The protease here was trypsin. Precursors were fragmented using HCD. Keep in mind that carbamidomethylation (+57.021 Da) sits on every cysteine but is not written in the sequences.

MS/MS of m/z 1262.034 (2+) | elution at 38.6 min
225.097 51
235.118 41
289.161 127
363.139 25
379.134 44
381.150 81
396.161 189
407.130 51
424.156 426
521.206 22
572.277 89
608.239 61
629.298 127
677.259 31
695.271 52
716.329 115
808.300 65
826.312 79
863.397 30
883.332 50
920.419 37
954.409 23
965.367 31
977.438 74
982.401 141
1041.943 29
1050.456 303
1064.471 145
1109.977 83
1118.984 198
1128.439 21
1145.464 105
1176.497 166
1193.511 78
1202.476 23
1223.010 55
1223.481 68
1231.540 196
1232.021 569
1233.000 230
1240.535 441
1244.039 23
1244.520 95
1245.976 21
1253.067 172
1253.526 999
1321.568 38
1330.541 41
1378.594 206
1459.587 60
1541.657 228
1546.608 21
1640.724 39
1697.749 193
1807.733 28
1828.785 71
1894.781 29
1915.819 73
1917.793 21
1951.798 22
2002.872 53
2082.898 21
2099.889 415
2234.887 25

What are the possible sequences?
[Carbamyl]-QDHPSSMGVYGQESGGFSGPGENR, confident

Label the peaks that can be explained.
* 235.118 = HP internal
* 289.161 = y2
* 396.161 = a3
* 407.130 = b3-NH3
* 424.156 = b3
* 521.206 = b4
* 572.277 = y5
* 608.239 = b5
* 629.298 = y6
* 677.259 = b6-H2O
* 695.271 = b6
* 716.329 = y7
* 808.300 = b7-H2O
* 826.312 = b7
* 863.397 = y8
* 883.332 = b8
* 920.419 = y9
* 954.409 = a9
* 965.367 = b9-NH3
* 977.438 = y10
* 982.401 = b9
* 1041.943 = y21-NH3(2+)
* 1050.456 = y21(2+)
* 1064.471 = y11
* 1109.977 = y22-H2O(2+)
* 1118.984 = y22(2+)
* 1128.439 = b10-NH3
* 1145.464 = b10
* 1176.497 = y23(2+)
* 1193.511 = y12
* 1202.476 = b11
* 1253.526 = precursor-NH3(2+)
* 1321.568 = y13
* 1330.541 = b12
* 1378.594 = y14
* 1459.587 = b13
* 1541.657 = y15
* 1546.608 = b14
* 1640.724 = y16
* 1697.749 = y17
* 1807.733 = b17
* 1828.785 = y18
* 1915.819 = y19
* 2099.889 = y21
* 2234.887 = b22

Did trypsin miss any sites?
Missed cleavages: none.

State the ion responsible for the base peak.
Identity of m/z 1253.526: precursor-NH3(2+) - the whole peptide after loss of ammonia.

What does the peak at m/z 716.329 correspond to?
m/z 716.329 is identified as y7, representing the last 7 residues (SGPGENR), charge 1+.